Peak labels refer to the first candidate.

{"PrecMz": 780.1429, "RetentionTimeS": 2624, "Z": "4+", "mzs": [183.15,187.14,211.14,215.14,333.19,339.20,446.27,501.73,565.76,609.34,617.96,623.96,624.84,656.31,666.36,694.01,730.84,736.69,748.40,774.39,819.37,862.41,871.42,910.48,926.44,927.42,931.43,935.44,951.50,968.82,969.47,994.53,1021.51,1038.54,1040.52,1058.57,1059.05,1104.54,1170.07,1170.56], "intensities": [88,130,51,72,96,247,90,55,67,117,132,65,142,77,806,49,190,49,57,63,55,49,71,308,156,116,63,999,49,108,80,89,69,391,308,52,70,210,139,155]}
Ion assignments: 333.19 (y3 +SAR); 446.27 (y4 +L); 609.34 (y5 +Y); 666.36 (y6 +G); 910.48 (y8 +ML); 1038.54 (y9 +Q); 624.84 (y11^2 +PL); 994.53 (y18^2); 1058.57 (y19^2 +Q); 215.14 (b2 +TL); 931.43 (b8); 501.73 (b9^2 +A); 565.76 (b10^2 +Q); 730.84 (b13^2 +SSR); 871.42 (b16^2 +PPS); 935.44 (b17^2 +Q); 623.96 (b17^3); 656.31 (b18^3 +P); 1040.52 (b19^2 +L); 694.01 (b19^3); 1104.54 (b20^2 +Q); 736.69 (b20^3); 1170.07 (b21^2 +M); 1021.51 (y9-NH3); 819.37 (b15-NH3^2); 862.41 (b16-H2O^2); 926.44 (b17-H2O^2); 187.14 (a2); 183.15 (internal-PL-CO); 211.14 (internal-PL); 339.20 (internal-QPL)
Proposed peptide: TLC(cam)KDSPEAQSSRPPSQPLQMLGYLSAR
Match probability: 99%
Mods: carbamidomethylation on C3
Molecular formula: C132H217N39O44S2
Mass error: +1.3 ppm
Share of listed intensity explained: 87%
Bonds covered: 15 of 27
Measured neutral mass: 3116.542 Da
Order not fixed by the main ion series: T1-L2, C3-E8, S11-R13, P14-S16, S26-R28

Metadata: Recorded for this sample: run type: standard. Fragment ions were generated by HCD. Source: synthetic peptides.